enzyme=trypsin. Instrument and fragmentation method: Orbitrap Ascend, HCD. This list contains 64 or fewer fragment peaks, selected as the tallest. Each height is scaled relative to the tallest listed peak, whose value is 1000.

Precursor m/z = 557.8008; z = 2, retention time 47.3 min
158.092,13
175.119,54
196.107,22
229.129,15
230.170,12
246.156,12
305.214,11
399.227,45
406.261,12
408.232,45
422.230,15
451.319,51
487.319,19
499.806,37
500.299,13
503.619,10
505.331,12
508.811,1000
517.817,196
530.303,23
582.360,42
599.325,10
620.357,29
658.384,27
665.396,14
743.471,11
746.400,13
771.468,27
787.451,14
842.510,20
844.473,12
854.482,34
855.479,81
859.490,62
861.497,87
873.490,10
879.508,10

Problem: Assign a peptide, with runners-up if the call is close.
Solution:
#1 [+304.2071]-LS[+79.9663]NGLAR (0.99)

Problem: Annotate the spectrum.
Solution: 175.12 is y1; 246.16 is y2; 530.30 is y5; 158.09 is y1-NH3; 229.13 is y2-NH3; 599.33 is y6-H3PO4; 487.32 is b2-H3PO4; 658.38 is b4-H3PO4; 771.47 is b5-H3PO4; 842.51 is b6-H3PO4; 508.81 is precursor-H3PO4++; 305.21 is whole tag